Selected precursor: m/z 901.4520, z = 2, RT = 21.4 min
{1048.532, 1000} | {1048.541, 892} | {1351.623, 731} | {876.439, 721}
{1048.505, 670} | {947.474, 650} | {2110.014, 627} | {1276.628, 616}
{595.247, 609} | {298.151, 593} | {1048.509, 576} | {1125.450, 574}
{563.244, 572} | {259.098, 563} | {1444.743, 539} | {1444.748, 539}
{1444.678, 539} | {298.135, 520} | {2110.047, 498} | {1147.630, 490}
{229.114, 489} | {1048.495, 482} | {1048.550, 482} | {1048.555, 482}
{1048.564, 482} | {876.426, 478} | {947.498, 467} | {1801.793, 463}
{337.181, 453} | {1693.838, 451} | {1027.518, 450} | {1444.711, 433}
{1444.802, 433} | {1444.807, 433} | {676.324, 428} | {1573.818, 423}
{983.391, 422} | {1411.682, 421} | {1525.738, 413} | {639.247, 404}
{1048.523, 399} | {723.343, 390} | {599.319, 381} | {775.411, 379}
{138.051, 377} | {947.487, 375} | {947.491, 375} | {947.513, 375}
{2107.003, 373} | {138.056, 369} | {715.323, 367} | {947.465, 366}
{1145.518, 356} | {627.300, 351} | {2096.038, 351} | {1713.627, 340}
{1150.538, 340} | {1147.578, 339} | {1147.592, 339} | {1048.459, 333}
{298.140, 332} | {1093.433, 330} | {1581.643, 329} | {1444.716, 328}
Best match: VEEPAEVTATVLASRDD
Match probability: 99%
PTMs: none
Chemical formula: C75H124N20O31
Error: +8.5 ppm
Matched intensity: 18%
Source protein: Intercellular adhesion molecule 3 (ICAM3, P32942)
Protein positions: 167-183
Species: Homo sapiens
Precursor neutral mass: 1800.889 Da
Marked peaks: 229.114: b2, 563.244: y5, 676.324: y6, 775.411: y7, 876.439: y8, 947.474: y9, 1027.518: b10, 1048.523: y10, 1147.592: y11, 1276.628: y12, 1444.716: y14

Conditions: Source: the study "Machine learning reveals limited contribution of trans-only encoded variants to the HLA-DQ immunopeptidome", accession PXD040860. Sample: Homo sapiens. Conditions of this sample: run type: fraction series; strain: IHW09060; material: HLA-homozygous B lymphoblastoid cells; medium: RPMI with 15% fetal bovine serum and sodium pyruvate; extract: HLA-DQ-bound peptides (SPVL3 antibody affinity eluate); fraction: RP-HPLC fraction 21. The workflow contained no protease digestion step. Acquired on TripleTOF 5600.